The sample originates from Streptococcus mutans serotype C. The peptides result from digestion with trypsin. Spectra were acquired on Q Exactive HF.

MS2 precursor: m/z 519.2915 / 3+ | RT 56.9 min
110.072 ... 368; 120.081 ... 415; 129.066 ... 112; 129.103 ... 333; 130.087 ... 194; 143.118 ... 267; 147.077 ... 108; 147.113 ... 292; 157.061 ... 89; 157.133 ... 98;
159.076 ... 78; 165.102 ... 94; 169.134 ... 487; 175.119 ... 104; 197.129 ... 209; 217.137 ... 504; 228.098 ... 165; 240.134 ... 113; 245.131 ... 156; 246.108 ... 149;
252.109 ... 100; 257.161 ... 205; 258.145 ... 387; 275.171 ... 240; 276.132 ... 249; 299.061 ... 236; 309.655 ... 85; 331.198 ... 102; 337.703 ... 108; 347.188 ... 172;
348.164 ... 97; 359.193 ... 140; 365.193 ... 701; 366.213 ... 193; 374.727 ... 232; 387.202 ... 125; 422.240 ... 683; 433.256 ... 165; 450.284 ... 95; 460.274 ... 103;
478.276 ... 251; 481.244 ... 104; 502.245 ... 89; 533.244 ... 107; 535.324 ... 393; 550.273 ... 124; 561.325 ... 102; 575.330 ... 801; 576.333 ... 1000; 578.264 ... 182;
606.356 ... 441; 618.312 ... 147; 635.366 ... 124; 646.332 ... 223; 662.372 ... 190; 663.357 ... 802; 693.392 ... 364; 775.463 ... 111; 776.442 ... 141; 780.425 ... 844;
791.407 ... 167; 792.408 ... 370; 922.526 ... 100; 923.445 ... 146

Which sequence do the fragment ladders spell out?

The precursor is at m/z 519.2915, its charge is 3+, and its neutral mass is 1554.853 Da.

In the y series, reading runs from the C-terminus and begins at water plus a proton (19.018):
y1 147.113: +128.095 = K
y2 275.171: +128.058 = Q
y3 422.240: +147.069 = F
y4 535.324: +113.084 = L/I
y5 606.356: +71.032 = A
y6 693.392: +87.036 = S
y7 780.425: +87.033 = S
MH+ - last y ion: 775.43 = an unresolved gap

Series: b; read from: N-terminus; start: a proton (1.007):
b(n) 365.193: +364.186 = an unresolved gap
b(n) 478.276: +113.083 = L/I
b(n) 663.357: +185.081 = a gap consistent with A + N, or G + Q
b(n) 776.442: +113.085 = L/I

That gives [364.186 Da]L[185.081 Da]LSSALFQK; these steps do not settle the rest. Each L may be isoleucine.

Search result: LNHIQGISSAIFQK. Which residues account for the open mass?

364.186 = LNH (calculated 364.186)
185.081 = QG (calculated 185.080)
Peptide mass: 1554.852 Da (calculated).

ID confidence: 99%
Explained peaks:
110.07  Imm-H
120.08  Imm-F
129.10  y1-H2O
130.09  y1-NH3
147.11  y1
159.08  SA internal
228.10  SSA-H2O internal
246.11  SSA internal
252.11  NH internal
257.16  y2-H2O
258.15  y2-NH3
275.17  y2
276.13  FQ internal
348.16  b3-NH3
359.19  ISSA internal
365.19  b3
422.24  y3
450.28  a4
478.28  b4
535.32  y4
606.36  y5
635.37  a6
646.33  b6-NH3
663.36  b6
693.39  y6
776.44  b7
780.43  y7
Probable second peptide in the scan: QLQEHFLTTLAEK, 3+, precursor 519.95. Ions: y4 460.27, y5 561.33, y6 662.37, y8 922.53